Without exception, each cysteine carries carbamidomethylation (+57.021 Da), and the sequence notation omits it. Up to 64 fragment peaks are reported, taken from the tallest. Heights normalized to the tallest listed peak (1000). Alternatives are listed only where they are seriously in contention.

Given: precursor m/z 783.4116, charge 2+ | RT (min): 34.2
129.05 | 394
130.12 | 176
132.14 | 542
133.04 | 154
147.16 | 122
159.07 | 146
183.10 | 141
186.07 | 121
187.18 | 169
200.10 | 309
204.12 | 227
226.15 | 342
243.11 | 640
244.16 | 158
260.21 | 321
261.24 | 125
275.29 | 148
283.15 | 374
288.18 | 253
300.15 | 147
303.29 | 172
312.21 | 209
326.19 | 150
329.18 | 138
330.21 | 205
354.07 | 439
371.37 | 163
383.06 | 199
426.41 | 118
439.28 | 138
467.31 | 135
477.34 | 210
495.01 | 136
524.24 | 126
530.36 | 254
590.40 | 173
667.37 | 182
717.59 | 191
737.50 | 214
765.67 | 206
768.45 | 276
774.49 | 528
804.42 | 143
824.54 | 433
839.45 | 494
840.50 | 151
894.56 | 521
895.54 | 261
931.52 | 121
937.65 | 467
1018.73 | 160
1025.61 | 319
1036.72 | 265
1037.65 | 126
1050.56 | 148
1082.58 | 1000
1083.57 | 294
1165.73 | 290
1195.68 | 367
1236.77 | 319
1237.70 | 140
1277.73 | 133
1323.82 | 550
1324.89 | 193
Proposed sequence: NQSAEVLSFLSDKK
Assignment confidence: very strong, 99%
Formula: C68H112N18O24
Error: -0.7 ppm
Matched intensity: 38%
Backbone bonds with an ion: 11 of 13
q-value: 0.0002
Source protein: Flagellar motor switch protein FliG (fliG, P57176)
Protein positions: 140-153
Measured neutral mass: 1564.809 Da
Order not shown by the fragments: N1-Q2, S11-D12
What each peak is:
129.05 | 394 <unassigned>
130.12 | 176 <unassigned>
132.14 | 542 <unassigned>
133.04 | 154 <unassigned>
147.16 | 122 <y1>
159.07 | 146 <unassigned>
183.10 | 141 <unassigned>
186.07 | 121 <unassigned>
187.18 | 169 <unassigned>
200.10 | 309 <unassigned>
204.12 | 227 <unassigned>
226.15 | 342 <b2-NH3>
243.11 | 640 <b2>
244.16 | 158 <unassigned>
260.21 | 321 <unassigned>
261.24 | 125 <unassigned>
275.29 | 148 <y2>
283.15 | 374 <unassigned>
288.18 | 253 <unassigned>
300.15 | 147 <unassigned>
303.29 | 172 <unassigned>
312.21 | 209 <b3-H2O>
326.19 | 150 <unassigned>
329.18 | 138 <unassigned>
330.21 | 205 <b3>
354.07 | 439 <unassigned>
371.37 | 163 <unassigned>
383.06 | 199 <unassigned>
426.41 | 118 <unassigned>
439.28 | 138 <unassigned>
467.31 | 135 <unassigned>
477.34 | 210 <y4>
495.01 | 136 <unassigned>
524.24 | 126 <unassigned>
530.36 | 254 <b5>
590.40 | 173 <y5>
667.37 | 182 <unassigned>
717.59 | 191 <y13-H2O++>
737.50 | 214 <y6>
765.67 | 206 <unassigned>
768.45 | 276 <unassigned>
774.49 | 528 <precursor-H2O++>
804.42 | 143 <unassigned>
824.54 | 433 <y7>
839.45 | 494 <unassigned>
840.50 | 151 <unassigned>
894.56 | 521 <unassigned>
895.54 | 261 <unassigned>
931.52 | 121 <unassigned>
937.65 | 467 <y8>
1018.73 | 160 <y9-H2O>
1025.61 | 319 <unassigned>
1036.72 | 265 <y9>
1037.65 | 126 <y9 13C>
1050.56 | 148 <unassigned>
1082.58 | 1000 <unassigned>
1083.57 | 294 <unassigned>
1165.73 | 290 <y10>
1195.68 | 367 <unassigned>
1236.77 | 319 <y11>
1237.70 | 140 <y11 13C>
1277.73 | 133 <unassigned>
1323.82 | 550 <y12>
1324.89 | 193 <y12 13C>

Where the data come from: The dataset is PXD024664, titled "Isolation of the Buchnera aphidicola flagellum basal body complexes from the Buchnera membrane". Sample origin: Buchnera aphidicola str. APS (Acyrthosiphon pisum). Conditions of this sample: strain: APS (symbiont of Acyrthosiphon pisum); material: Buchnera cells isolated from pea aphids; host: Acyrthosiphon pisum line LSR1, 4th instar. Digestion: trypsin. The instrument used was Orbitrap Fusion. Fragment masses are of low resolution, good to about 0.5 m/z.